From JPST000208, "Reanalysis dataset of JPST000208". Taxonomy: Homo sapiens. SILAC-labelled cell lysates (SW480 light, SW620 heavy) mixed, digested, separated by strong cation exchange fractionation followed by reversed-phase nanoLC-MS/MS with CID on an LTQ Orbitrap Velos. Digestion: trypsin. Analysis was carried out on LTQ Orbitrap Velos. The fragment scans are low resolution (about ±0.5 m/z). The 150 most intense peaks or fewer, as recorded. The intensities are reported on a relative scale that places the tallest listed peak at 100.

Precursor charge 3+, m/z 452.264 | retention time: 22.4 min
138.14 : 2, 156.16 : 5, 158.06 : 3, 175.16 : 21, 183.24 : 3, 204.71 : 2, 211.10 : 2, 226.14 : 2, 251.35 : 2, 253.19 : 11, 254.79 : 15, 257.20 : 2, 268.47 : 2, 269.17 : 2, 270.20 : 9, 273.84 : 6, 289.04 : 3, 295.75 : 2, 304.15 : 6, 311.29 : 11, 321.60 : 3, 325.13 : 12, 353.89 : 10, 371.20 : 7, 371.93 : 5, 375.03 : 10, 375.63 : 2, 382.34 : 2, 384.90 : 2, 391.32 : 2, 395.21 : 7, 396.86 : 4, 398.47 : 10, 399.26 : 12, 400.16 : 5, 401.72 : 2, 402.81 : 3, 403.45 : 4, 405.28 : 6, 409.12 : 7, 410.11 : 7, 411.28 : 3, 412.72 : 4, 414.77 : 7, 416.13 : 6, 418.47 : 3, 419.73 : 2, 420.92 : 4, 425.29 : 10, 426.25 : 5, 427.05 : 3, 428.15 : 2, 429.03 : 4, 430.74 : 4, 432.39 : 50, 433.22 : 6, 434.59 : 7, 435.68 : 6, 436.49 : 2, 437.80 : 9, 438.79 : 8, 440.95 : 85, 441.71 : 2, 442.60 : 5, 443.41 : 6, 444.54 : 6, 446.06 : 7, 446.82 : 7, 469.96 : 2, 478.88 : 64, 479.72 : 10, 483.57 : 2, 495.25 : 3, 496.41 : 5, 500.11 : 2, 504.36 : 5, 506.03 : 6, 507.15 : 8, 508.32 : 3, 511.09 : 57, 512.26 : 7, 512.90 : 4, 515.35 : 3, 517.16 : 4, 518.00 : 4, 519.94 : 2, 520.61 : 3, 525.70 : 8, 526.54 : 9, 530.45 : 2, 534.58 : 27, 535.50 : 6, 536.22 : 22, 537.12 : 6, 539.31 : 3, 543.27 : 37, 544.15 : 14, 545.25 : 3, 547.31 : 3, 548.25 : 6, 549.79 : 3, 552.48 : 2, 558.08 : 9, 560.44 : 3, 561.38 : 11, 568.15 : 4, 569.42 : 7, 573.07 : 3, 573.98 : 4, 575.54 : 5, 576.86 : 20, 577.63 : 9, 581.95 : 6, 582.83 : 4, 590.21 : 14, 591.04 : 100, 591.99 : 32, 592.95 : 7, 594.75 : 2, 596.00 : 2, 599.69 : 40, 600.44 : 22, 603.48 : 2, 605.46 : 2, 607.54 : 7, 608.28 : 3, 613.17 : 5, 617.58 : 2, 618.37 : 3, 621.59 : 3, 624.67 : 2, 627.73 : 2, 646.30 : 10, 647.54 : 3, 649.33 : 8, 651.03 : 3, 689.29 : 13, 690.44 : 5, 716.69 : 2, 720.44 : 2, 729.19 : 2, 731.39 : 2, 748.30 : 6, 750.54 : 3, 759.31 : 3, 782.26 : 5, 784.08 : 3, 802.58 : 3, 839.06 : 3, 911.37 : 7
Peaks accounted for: y1 175.16, y5++ 353.89, y7++ 478.88, y8++ 543.27, b2 270.20, b3 399.26, b4 536.22, b5 649.33, b5++ 325.13, b6++ 375.03, b8++ 526.54, b9++ 591.04, b2-NH3 253.19, b4 13C 537.12
Peptide matches:
1. LREHLVRFER 99%
Monoisotopic mass: 1353.7630 Da; Intensity explained: 26%; Bonds covered: 7 of 9; From protein: SAFB-like transcription modulator (SLTM, Q9NWH9); Protein positions: 615-624; Species: Homo sapiens